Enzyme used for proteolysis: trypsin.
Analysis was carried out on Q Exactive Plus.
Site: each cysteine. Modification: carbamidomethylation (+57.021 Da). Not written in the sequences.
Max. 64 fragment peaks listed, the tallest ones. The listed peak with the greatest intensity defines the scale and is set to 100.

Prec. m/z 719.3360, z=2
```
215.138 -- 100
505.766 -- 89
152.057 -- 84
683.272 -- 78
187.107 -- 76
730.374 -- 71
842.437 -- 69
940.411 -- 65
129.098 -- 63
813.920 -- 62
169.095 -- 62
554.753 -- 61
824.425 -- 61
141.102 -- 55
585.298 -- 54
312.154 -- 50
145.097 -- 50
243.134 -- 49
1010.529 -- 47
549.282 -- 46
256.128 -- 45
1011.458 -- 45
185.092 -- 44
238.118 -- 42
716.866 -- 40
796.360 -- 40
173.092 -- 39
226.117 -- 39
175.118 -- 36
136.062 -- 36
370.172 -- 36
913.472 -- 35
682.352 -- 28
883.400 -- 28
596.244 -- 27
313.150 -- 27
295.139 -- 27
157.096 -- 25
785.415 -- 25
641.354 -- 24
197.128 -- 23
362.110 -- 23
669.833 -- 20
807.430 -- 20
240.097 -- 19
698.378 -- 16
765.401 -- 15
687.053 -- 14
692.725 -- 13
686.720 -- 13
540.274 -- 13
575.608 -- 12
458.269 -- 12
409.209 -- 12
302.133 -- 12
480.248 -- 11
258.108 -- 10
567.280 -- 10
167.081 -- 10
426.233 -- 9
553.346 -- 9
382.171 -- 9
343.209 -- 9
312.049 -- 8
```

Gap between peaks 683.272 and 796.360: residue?
gap=113.088; residue=leucine or isoleucine (L/I); residue mass=113.084

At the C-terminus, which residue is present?
A = alanine.

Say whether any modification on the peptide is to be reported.
Yes, namely phosphorylation on S12.

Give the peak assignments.
  157.096 int. SP-CO
  167.081 int. SP-H2O
  169.095 y2-H2O+
  185.092 int. SP
  187.107 y2+
  215.138 a2+
  226.117 int. PAG
  243.134 b2+
  256.128 y3-H3PO4+
  312.154 b3-H2O+
  313.150 int. SPAG
  370.172 y4-H3PO4+
  409.209 b4-H2O+
  426.233 int. PAGSI
  480.248 b5-H2O+
  505.766 y11-H3PO4++
  549.282 y12-H3PO4++
  554.753 y11++
  585.298 y6-H3PO4+
  596.244 y5+
  683.272 y6+
  698.378 y7-H3PO4+
  785.415 y8-H3PO4+
  796.360 y7+
  824.425 b9-H2O+
  842.437 b9+
  883.400 y8+
  913.472 y10-H3PO4+
  940.411 y9+
  1010.529 y11-H3PO4+
  1011.458 y10+

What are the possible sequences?
ELSPAGSISKNS(ph)PA [98%]

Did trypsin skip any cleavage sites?
Yes, 1; the enzyme did not cut after K10.

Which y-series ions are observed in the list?
y2, y5, y6, y7, y8, y9, y10 and y11.

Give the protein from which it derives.
Poly(A)-specific ribonuclease PARN (PARN, O95453), residues 617 to 630.

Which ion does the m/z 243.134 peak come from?
You are looking at b2+ at m/z 243.134, which corresponds to the first 2 residues (EL), charge 1+.